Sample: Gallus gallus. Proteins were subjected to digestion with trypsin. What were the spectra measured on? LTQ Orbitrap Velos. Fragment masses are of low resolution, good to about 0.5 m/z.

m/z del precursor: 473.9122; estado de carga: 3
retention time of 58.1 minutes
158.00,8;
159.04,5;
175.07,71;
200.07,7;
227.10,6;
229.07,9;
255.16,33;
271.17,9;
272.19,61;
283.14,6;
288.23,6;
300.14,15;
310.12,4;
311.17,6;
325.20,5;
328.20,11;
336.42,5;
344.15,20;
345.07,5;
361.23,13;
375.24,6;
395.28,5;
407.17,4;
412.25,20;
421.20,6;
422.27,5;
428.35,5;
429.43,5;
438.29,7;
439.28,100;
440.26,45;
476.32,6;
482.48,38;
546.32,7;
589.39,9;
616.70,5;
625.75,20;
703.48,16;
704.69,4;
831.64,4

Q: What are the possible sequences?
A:
1. GLSAQPYNLDSVR [confident, 99%]

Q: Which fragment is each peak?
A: 439.28 b5-H2O; 175.07 y1; 482.48 y8++; 625.75 y11++; 703.48 y6; 361.23 y3; 589.39 y5; 546.32 y9++; 311.17 b4-H2O; 476.32 y4

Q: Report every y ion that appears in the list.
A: y1, y3, y4, y5, y6, y8, y9 and y11.

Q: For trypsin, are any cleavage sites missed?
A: No.